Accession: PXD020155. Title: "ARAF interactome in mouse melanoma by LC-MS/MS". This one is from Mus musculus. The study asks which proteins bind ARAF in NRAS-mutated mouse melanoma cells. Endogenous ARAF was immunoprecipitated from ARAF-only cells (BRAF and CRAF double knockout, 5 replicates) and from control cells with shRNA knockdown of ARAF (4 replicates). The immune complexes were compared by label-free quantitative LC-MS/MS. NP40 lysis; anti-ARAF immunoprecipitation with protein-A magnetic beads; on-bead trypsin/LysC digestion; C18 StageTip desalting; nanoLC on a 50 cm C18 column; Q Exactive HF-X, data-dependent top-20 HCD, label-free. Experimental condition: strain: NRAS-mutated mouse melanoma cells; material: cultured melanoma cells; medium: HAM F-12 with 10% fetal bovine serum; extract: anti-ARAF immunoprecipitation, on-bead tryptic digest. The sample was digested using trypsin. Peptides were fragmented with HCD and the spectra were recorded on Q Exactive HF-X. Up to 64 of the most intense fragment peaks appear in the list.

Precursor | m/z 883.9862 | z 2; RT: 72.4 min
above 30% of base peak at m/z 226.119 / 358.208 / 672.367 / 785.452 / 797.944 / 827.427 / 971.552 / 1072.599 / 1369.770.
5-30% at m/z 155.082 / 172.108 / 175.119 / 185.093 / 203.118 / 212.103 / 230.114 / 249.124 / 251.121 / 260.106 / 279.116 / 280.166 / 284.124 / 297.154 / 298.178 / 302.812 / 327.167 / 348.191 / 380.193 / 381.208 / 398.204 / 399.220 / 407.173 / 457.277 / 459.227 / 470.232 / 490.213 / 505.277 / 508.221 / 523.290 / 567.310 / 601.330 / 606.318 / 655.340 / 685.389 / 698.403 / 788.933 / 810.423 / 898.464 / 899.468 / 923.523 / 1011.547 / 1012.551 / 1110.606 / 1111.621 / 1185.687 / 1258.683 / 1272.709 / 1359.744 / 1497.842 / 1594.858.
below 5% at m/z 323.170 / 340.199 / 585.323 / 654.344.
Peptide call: ATPGAPSLTSVIPTAVER (confidence 0.99)
Modified residues: none | Elemental formula: C77H131N21O26 | Calculated mass: 1765.9574 Da | Cleavages seen: 11 of 17 | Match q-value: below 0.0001 | From protein: Protein HIRA (Hira, Q61666) | Residues: 574-591 | Stretches of unproven order: A1-T2, S10-V11, P13-E17
Fragment ions: 175.119 -> y1+, 672.367 -> y6+, 785.452 -> y7+, 971.552 -> y9+, 1072.599 -> y10+, 1185.687 -> y11+, 1272.709 -> y12+, 1369.770 -> y13+, 685.389 -> y13++, 1497.842 -> y15+, 797.944 -> y16++, 327.167 -> b4+, 398.204 -> b5+, 655.340 -> y6-NH3+, 788.933 -> y16-H2O++, 155.082 -> b2-H2O+, 380.193 -> b5-H2O+, 185.093 -> internal PS, 226.119 -> internal PGA, 280.166 -> internal PSL-H2O, 298.178 -> internal PSL, 323.170 -> internal PGAP, 523.290 -> internal PGAPSL, 585.323 -> internal PSLTSV
Further peaks fit a co-eluting peptide: FMQTFVLAPEGSVPNK [z=2] - 279.116 -> b2+, 358.208 -> y3+, 407.173 -> b3+, 457.277 -> y4+, 508.221 -> b4+, 601.330 -> y6+, 827.427 -> y8+, 898.464 -> y9+, 1011.547 -> y10+